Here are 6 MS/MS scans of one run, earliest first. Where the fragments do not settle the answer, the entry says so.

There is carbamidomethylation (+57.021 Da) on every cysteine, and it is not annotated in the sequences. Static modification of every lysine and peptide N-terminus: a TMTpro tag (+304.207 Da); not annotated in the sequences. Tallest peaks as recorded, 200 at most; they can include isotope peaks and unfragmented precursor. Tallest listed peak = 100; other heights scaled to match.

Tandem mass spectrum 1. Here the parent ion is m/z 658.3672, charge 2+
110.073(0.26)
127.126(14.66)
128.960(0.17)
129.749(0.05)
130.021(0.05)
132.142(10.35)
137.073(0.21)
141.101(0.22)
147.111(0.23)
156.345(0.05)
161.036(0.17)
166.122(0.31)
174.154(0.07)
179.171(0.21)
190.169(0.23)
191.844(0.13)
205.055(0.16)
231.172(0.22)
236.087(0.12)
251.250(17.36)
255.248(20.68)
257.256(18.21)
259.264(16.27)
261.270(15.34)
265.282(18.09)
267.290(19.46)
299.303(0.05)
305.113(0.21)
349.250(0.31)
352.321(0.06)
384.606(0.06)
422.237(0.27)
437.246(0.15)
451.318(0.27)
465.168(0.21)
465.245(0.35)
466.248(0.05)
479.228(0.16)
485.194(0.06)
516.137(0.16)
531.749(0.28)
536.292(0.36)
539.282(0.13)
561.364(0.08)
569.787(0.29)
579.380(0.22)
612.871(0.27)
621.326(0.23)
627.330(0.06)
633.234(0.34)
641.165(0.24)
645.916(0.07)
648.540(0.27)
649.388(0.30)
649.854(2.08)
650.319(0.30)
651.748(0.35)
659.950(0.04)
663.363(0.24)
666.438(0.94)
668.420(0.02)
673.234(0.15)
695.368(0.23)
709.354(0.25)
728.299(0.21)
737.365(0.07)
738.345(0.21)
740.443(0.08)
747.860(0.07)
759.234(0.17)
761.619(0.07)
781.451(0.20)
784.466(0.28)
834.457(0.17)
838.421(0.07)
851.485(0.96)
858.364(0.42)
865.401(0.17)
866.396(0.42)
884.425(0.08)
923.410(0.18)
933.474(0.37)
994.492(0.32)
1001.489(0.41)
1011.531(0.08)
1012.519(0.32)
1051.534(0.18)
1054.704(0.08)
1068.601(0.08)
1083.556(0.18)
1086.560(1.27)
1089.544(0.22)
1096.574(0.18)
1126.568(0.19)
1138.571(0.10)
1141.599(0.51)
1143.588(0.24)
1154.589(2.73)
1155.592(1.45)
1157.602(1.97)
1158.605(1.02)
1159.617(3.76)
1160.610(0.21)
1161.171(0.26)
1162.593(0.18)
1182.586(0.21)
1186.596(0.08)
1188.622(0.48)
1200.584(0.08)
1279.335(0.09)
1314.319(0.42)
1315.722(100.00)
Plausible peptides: unassigned

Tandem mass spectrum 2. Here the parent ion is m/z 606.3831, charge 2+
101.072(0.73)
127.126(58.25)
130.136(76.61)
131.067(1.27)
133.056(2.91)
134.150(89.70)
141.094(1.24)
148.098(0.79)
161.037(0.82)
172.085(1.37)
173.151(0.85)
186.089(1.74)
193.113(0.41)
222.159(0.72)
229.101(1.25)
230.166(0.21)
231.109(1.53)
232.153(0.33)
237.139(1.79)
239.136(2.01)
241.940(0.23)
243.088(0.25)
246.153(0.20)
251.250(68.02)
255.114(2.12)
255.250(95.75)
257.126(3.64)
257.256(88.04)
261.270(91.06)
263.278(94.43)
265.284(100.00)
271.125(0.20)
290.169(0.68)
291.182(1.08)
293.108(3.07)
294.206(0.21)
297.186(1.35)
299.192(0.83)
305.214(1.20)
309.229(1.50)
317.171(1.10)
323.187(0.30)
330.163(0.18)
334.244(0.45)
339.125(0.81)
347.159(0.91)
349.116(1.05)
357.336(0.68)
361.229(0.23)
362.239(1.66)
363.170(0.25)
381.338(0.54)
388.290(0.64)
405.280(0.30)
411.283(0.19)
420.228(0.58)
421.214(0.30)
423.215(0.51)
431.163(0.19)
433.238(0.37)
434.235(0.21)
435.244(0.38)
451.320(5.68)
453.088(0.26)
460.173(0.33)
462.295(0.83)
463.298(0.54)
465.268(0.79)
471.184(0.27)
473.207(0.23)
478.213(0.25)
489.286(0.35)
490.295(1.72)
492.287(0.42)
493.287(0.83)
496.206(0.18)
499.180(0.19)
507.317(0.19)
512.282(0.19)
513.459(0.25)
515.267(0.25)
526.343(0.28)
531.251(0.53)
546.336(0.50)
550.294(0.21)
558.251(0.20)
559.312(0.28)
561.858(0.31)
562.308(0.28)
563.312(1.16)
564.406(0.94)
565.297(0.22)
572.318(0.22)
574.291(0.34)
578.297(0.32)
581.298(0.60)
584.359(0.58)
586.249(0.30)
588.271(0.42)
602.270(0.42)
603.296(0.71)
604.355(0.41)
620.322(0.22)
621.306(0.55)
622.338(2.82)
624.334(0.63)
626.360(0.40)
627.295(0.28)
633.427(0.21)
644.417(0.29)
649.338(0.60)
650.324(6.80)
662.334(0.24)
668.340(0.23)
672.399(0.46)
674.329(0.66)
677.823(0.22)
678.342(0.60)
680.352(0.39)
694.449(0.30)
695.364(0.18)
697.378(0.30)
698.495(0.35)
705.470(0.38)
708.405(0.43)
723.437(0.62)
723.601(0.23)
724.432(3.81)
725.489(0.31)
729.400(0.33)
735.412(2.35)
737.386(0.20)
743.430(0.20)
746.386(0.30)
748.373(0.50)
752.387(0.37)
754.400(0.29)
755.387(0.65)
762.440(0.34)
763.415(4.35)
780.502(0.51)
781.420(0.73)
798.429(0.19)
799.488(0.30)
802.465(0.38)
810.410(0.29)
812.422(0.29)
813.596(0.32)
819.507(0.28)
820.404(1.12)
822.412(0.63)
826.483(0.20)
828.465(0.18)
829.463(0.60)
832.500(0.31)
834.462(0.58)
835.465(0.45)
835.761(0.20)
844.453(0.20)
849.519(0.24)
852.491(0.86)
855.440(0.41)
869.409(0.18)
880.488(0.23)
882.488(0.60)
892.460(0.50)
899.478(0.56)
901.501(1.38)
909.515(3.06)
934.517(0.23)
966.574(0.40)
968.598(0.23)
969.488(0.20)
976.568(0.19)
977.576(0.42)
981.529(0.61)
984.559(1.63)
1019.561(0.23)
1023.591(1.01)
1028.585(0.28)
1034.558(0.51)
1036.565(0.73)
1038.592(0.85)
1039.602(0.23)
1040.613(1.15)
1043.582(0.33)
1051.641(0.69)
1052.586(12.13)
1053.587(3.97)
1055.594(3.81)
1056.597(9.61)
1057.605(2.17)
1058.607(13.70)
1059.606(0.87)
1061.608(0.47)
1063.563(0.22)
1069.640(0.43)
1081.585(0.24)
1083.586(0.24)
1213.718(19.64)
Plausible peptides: not identified

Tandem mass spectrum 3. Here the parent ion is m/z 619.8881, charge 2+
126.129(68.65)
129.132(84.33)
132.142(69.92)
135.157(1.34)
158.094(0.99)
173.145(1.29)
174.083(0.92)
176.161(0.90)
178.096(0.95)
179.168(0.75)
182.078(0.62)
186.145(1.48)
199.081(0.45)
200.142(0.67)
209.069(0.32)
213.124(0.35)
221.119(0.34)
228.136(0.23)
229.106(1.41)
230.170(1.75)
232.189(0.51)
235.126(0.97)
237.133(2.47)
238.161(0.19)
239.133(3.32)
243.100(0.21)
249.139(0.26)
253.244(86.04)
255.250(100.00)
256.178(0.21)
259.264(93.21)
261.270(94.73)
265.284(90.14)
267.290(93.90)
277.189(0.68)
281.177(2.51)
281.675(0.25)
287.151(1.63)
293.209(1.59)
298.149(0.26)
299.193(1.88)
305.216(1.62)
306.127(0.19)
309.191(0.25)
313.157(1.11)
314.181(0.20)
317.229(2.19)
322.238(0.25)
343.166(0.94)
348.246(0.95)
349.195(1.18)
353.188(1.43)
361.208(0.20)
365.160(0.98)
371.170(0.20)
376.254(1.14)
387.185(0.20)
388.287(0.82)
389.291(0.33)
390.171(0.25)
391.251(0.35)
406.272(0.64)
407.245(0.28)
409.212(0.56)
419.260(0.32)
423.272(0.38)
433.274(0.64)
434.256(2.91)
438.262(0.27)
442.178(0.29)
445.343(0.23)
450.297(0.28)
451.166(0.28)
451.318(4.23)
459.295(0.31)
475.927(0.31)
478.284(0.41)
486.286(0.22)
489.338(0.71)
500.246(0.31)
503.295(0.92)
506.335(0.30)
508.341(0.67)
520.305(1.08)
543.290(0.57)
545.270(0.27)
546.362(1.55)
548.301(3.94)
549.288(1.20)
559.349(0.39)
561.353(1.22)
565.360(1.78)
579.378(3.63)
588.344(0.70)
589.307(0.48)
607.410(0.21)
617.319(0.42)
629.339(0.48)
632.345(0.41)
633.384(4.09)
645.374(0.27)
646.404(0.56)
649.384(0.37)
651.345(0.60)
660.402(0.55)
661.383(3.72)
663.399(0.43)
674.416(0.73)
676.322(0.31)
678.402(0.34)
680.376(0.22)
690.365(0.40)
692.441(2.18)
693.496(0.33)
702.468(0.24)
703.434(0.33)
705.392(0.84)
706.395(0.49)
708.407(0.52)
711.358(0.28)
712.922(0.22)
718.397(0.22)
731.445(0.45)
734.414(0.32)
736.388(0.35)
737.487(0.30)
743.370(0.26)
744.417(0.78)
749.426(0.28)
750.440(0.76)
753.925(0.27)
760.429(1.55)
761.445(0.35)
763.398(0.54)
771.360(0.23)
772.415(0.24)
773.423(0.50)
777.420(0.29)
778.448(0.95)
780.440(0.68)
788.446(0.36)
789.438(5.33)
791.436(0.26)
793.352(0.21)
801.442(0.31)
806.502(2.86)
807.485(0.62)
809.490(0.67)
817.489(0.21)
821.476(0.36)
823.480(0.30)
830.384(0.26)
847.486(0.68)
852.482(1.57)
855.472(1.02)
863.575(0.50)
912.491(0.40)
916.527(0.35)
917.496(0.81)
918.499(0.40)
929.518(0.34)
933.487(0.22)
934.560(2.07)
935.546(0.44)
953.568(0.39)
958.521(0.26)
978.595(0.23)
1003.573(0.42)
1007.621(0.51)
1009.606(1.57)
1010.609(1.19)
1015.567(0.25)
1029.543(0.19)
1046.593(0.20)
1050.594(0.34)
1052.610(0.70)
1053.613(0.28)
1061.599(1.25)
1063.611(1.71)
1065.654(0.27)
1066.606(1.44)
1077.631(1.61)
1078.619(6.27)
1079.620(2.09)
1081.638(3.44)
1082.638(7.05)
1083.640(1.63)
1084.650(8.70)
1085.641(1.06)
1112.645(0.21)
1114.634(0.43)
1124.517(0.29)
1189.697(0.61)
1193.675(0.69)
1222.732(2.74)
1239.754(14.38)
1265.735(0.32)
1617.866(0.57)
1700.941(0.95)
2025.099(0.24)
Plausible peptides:
1) AGQLGGK - 20%
2) AGQVGAK - 15%
Fragment assignments, taking the likeliest candidate: 126.129 (reporter ion), 129.132 (reporter ion), 132.142 (reporter ion), 135.157 (reporter ion), 305.216 (intact tag), 376.254 (b(1)+), 433.274 (b(2)+), 451.318 (y(1)+), 508.341 (y(2)+), 565.360 (y(3)+), 674.416 (b(4)+), 731.445 (b(5)+), 788.446 (b(6)+), 806.502 (y(5)+)

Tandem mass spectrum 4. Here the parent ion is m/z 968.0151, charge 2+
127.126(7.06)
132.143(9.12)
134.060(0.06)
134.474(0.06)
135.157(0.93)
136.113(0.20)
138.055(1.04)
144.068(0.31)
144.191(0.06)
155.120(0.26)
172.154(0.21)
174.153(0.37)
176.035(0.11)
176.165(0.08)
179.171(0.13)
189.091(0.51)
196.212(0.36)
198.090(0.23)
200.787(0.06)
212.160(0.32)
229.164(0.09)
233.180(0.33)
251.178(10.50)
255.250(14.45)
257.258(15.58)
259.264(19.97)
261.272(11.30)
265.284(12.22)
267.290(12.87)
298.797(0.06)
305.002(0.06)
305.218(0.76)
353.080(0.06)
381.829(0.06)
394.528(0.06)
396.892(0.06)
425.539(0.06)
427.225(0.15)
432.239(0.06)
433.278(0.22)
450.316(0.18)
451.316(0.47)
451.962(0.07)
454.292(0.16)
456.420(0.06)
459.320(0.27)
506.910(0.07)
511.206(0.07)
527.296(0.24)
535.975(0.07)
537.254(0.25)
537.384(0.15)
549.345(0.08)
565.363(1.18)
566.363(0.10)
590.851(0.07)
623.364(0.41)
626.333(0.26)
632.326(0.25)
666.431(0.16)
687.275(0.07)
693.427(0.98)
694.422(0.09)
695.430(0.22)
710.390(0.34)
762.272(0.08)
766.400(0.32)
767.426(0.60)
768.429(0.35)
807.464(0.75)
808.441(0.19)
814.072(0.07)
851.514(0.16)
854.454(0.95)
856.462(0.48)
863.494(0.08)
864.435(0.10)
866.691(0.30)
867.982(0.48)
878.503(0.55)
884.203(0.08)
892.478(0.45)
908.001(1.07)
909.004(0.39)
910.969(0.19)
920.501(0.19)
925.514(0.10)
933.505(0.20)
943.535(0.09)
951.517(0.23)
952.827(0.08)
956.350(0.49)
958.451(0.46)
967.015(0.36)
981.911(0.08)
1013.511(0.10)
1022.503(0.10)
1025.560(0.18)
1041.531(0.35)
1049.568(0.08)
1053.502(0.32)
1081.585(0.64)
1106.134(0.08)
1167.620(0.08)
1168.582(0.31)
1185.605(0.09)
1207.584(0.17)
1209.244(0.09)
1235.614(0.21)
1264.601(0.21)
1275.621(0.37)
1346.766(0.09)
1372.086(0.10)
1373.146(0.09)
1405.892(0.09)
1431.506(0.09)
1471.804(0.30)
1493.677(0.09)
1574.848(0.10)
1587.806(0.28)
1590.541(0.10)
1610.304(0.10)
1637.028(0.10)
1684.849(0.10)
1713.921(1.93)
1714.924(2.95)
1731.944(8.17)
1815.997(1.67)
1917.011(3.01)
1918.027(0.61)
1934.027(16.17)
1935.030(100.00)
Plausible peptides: no confident match

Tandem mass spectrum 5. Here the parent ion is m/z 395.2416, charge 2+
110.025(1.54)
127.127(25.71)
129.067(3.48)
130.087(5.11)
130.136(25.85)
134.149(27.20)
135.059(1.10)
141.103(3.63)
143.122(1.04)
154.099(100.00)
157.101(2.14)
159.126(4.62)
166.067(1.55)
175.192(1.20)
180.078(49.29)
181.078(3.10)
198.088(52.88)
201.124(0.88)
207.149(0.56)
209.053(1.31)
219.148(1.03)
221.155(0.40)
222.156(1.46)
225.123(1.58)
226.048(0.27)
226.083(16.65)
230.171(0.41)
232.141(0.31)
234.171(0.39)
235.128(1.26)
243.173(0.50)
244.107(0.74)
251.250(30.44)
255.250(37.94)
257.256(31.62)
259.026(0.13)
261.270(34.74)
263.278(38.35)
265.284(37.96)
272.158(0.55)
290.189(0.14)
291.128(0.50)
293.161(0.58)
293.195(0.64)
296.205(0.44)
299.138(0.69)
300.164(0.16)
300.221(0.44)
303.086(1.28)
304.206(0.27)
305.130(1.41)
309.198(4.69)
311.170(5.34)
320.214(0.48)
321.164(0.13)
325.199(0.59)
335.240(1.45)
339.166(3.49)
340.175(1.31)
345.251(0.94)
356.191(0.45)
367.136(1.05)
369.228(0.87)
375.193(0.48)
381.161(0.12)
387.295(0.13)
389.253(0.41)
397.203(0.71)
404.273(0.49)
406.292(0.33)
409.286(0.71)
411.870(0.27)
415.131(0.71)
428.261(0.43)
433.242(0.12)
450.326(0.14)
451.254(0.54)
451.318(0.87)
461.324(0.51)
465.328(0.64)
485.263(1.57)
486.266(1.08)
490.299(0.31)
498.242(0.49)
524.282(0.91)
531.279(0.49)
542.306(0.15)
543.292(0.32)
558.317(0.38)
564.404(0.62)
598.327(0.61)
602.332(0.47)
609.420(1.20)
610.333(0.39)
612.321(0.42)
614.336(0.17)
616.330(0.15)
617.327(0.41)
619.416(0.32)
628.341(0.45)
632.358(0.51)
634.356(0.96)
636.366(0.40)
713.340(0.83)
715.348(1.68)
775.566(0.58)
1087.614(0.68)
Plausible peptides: no reliable match

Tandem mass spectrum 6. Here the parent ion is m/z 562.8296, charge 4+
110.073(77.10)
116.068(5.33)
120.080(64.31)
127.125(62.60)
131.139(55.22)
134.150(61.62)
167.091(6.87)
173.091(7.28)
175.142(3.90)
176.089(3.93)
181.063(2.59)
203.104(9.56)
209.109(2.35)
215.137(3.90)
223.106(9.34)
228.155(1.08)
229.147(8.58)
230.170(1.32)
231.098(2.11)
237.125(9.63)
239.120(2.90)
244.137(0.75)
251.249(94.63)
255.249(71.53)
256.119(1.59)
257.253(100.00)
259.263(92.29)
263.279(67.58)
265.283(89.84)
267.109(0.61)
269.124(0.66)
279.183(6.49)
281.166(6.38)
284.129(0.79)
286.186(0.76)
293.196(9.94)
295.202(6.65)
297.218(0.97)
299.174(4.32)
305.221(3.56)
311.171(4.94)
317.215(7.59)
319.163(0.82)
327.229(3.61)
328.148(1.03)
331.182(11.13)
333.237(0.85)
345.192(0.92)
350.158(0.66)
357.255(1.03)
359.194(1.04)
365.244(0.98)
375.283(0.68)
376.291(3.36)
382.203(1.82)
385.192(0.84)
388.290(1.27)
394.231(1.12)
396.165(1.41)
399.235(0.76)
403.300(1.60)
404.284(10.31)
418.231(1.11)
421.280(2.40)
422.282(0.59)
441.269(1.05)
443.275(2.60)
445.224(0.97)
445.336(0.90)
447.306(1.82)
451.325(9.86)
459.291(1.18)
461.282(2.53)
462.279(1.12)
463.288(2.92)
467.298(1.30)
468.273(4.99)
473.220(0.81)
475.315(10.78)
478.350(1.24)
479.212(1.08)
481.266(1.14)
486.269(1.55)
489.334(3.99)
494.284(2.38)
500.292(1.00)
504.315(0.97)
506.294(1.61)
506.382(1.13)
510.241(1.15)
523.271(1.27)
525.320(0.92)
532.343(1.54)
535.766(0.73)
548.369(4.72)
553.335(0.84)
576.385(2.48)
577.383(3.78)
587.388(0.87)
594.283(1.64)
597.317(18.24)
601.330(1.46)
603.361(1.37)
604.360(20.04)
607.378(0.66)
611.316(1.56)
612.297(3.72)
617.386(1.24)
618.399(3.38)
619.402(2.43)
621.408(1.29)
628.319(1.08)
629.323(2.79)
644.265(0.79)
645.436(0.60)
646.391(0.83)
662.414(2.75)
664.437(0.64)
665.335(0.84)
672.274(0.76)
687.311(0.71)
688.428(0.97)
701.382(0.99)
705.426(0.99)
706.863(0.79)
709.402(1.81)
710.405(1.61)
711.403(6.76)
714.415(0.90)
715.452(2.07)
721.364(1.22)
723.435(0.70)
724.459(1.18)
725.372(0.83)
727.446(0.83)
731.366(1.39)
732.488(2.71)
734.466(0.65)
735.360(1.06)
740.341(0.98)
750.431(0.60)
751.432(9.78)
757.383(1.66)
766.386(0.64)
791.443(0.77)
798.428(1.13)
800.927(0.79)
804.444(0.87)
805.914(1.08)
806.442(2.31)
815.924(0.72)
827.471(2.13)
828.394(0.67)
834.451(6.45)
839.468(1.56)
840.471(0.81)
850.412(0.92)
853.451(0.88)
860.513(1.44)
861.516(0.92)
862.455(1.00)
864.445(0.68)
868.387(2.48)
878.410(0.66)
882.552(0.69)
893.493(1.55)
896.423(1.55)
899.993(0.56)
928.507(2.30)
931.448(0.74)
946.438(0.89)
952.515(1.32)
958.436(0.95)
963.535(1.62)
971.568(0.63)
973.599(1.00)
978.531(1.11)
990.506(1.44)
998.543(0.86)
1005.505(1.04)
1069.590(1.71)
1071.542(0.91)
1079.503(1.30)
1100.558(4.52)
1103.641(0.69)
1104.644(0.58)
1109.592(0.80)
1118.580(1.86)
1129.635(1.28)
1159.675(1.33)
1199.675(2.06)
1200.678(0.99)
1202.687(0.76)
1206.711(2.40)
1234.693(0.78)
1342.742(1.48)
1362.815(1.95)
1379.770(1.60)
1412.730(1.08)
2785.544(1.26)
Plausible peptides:
1) VAEFHTELERLPAK - 60%
Fragment assignments: 110.073 (imm(H)), 120.080 (imm(F)), 127.125 (reporter ion), 131.139 (reporter ion), 134.150 (reporter ion), 376.291 (a(1)+), 399.235 (int(LER)), 404.284 (b(1)+), 451.325 (y(1)+), 475.315 (b(2)+), 486.269 (b(6)-H2O++), 604.360 (b(3)+), 723.435 (a(4)+), 732.488 (y(4)+), 751.432 (b(4)+), 806.442 (b(11)-H2O++), 1100.558 (b(7)-H2O+), 1118.580 (b(7)+)

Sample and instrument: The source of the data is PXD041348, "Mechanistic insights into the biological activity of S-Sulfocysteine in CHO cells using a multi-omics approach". This one is from Cricetulus griseus. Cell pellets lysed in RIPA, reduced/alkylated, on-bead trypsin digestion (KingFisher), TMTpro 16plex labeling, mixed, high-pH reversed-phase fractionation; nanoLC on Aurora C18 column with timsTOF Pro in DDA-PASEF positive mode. The sample: run type: fraction series; strain: CHO-K1 GS; material: cells; extract: tryptic peptides, high pH reversed-phase fraction; fraction: fraction 3. Peptides were generated by digestion with trypsin. Instrument for these spectra: timsTOF Pro.